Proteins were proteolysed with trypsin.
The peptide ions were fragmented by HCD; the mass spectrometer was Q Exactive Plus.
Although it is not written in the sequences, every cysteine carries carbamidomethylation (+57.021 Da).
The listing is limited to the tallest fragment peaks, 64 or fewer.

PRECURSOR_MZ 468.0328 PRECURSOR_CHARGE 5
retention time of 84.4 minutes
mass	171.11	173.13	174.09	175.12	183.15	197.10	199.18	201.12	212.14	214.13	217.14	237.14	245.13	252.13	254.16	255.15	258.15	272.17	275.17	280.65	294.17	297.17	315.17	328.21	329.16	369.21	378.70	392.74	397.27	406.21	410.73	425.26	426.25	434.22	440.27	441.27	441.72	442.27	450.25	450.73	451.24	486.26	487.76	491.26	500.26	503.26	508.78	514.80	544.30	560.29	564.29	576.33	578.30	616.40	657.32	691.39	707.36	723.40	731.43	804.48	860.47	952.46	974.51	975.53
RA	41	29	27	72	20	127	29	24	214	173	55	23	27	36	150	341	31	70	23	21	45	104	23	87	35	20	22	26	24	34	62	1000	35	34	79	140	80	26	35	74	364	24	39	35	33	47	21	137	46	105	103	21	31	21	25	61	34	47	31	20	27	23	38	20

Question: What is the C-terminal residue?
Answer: Residue: lysine (K).

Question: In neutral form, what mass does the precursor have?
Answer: 2335.128 Da, the result of (m/z minus 1.00728) times 5.

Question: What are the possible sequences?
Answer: HRPHEVGSVQWAGSTFGPMQK
Confidence in the match: confident, 99%
Also possible: none

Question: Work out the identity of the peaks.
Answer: 252.13 [y(4)++]; 258.15 [y(2)-NH3]; 275.17 [y(2)]; 280.65 [y(5)++]; 294.17 [b(2)]; 329.16 [b(5)++]; 378.70 [b(6)++]; 406.21 [y(3)]; 441.72 [b(8)-H2O++]; 450.73 [b(8)++]; 491.26 [b(9)-H2O++]; 500.26 [b(9)++]; 503.26 [y(4)]; 560.29 [y(5)]; 564.29 [b(10)++]; 657.32 [b(5)]; 707.36 [y(6)]; 952.46 [y(9)]

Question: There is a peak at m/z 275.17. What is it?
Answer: m/z 275.17 is assigned as y(2), that is, the last 2 residues (QK), charge 1+.

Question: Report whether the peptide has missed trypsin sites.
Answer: None present.

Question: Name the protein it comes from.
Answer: Beta-adducin (Add2, Q9QYB8), residues 337 to 357.